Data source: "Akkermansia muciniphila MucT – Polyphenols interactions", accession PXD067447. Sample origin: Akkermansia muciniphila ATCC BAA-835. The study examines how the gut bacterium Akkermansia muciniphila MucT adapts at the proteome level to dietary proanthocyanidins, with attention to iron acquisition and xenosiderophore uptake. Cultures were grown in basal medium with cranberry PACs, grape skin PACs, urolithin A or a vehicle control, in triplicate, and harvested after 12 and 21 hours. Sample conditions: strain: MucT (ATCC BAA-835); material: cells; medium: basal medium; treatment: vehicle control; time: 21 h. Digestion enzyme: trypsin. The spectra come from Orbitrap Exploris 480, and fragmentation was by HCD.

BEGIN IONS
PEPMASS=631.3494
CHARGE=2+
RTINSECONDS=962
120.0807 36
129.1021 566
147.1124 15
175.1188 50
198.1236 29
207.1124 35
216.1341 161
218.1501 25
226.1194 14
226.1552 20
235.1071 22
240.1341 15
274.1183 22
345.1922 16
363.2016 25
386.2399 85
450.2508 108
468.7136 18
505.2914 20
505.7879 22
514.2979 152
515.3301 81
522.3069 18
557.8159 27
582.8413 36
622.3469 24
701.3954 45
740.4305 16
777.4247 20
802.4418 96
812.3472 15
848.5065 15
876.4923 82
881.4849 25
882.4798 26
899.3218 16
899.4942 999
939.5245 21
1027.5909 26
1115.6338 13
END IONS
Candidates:
1. FSKPTADLVQR (99%)
PTMs: none
Matched intensity: 66%
Bond coverage: 7 of 10
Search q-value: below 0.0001
Peaks accounted for: y1 (175.1188); y4 (515.3301); y6 (701.3954); y7 (802.4418); y8 (899.4942); y8++ (450.2508); y9 (1027.5909); y9++ (514.2979); y10++ (557.8159); b2 (235.1071); b3 (363.2016); y8-H2O (881.4849); y9-H2O++ (505.2914); y9-NH3++ (505.7879); b3-H2O (345.1922); a2 (207.1124); parent-H2O++ (622.3469); internal SK-H2O (198.1236); internal SK (216.1341); internal KP (226.1552); F immonium (120.0807)